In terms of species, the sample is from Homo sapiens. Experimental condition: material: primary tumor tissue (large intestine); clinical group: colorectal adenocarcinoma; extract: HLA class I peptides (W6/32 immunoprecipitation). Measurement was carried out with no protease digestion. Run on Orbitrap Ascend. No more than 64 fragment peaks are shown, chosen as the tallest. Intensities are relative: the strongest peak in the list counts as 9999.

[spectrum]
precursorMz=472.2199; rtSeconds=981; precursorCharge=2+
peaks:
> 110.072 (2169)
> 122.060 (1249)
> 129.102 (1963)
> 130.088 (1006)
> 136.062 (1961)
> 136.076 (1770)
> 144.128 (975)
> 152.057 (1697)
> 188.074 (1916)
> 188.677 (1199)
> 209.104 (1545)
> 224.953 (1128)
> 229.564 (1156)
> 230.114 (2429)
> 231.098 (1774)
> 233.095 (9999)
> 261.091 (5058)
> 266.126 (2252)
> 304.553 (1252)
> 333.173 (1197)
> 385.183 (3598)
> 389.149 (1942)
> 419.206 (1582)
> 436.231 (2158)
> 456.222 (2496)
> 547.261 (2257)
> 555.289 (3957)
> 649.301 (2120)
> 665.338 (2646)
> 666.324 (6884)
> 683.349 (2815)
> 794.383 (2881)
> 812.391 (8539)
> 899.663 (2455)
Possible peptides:
1) MEQVAHQT (prob. 0.99)
Mods: none | Elemental formula: C38H62N12O14S | Monoisotopic mass: 942.4229 Da | Mass error: +2.5 ppm | Intensity explained: 71% | Bonds covered: 5 of 7 | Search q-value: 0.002 | Species: Homo sapiens | Observed mass: 942.425 Da
Ions assigned: 385.183 is y3 | 456.222 is y4 | 555.289 is y5 | 683.349 is y6 | 812.391 is y7 | 261.091 is b2 | 389.149 is b3 | 230.114 is y2-H2O | 231.098 is y2-NH3 | 665.338 is y6-H2O | 666.324 is y6-NH3 | 333.173 is y6-H2O²⁺ | 794.383 is y7-H2O | 233.095 is a2 | 209.104 is int AH | 266.126 is int HQ | 436.231 is int QVAH | 110.072 is imm(H)